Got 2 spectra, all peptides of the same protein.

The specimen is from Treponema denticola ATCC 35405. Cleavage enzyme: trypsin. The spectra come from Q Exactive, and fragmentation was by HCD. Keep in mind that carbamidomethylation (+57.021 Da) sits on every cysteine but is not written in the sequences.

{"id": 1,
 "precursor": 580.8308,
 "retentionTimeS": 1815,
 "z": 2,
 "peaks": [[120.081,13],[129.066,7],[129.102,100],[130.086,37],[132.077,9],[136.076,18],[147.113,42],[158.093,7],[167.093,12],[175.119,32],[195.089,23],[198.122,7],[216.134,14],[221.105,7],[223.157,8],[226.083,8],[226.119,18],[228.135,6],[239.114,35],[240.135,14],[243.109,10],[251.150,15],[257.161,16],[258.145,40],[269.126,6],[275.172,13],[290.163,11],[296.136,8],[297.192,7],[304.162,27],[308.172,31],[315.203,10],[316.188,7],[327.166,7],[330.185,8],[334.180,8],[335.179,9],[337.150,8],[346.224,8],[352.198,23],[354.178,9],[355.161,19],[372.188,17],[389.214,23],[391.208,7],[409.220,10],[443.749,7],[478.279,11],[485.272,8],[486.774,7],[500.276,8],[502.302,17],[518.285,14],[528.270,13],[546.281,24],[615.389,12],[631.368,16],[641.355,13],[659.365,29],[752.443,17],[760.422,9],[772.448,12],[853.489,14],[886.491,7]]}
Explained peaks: y1 +K (147.113); y2 +Q (275.172); y3 +N (389.214); y4 +L (502.302); y5 +L (615.389); y6 +H (752.443); y7 +T (853.489); b3 +LGH (308.172); b4 +T (409.220); b5 +H (546.281); b6 +L (659.365); b6^2 (330.185); b7 +L (772.448); b8 +N (886.491); b8^2 (443.749); y1-H2O (129.102); y1-NH3 (130.086); y2-H2O (257.161); y2-NH3 (258.145); y3-NH3 (372.188); y4-NH3 (485.272); y8-H2O^2 (486.774); b3-H2O (290.163); b4-H2O (391.208); b5-H2O (528.270); b6-H2O (641.355); a5 (518.285); a6 (631.368); internal GH-CO (167.093); internal GH (195.089); internal HT-H2O (221.105); internal HL-CO (223.157); internal LN (228.135); internal HT (239.114); internal NQ (243.109); internal HL (251.150); internal GHT (296.136); internal THL (352.198); internal HLLN (478.279)
Proposed peptide: LGHTHLLNQK
Estimated probability: 0.99
Alternatives: none close

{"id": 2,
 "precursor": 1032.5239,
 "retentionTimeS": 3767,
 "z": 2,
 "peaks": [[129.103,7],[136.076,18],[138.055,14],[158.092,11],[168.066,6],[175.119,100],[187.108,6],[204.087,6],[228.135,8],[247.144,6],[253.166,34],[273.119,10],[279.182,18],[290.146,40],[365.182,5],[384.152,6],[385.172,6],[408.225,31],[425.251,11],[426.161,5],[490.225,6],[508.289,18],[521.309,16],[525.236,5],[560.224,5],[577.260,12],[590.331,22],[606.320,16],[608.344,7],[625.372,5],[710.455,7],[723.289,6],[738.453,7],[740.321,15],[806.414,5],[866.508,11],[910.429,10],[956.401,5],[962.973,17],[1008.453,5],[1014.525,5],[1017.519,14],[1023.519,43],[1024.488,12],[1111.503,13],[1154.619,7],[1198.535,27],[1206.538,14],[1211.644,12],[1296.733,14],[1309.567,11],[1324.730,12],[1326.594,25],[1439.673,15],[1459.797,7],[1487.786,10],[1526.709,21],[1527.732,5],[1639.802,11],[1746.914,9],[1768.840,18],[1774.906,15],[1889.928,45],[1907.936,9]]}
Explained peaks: y1 +R (175.119); y2 +D (290.146); y4 +AE (490.225); y5 +S (577.260); y6 +Y (740.321); y8 +GI (910.429); y10 +SN (1111.503); y11 +S (1198.535); y12 +Q (1326.594); y13 +I (1439.673); y14 +S (1526.709); y15 +L (1639.802); y16 +E (1768.840); y17^2 +R (962.973); b3 +(+26)-IRE (425.251); b5 +LS (625.372); b6 +I (738.453); b7 +Q (866.508); b10 +SSN (1154.619); b11 +G (1211.644); b11^2 (606.320); b12 +I (1324.730); b13 +Y (1487.786); b16 +SAE (1774.906); b17 +D (1889.928); y1-NH3 (158.092); y2-NH3 (273.119); y6-NH3 (723.289); y12-NH3 (1309.567); b2-NH3 (279.182); b3-NH3 (408.225); b4-NH3 (521.309); b5-NH3 (608.344); a6 (710.455); a12 (1296.733); a13 (1459.797); a16 (1746.914); parent-H2O^2 (1023.519); imm(Y) (136.076)
Proposed peptide: (+26)-IRELSIQSSNGIYSAEDR
Estimated probability: 0.90
Alternatives: none close

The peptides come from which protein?
Flagellin (TDE_1004, Q73NZ6).

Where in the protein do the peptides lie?
LGHTHLLNQK (16-25), IRELSIQSSNGIYSAEDR (90-107).

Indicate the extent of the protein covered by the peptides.
Residue count: 28 covered of 286 total (10%).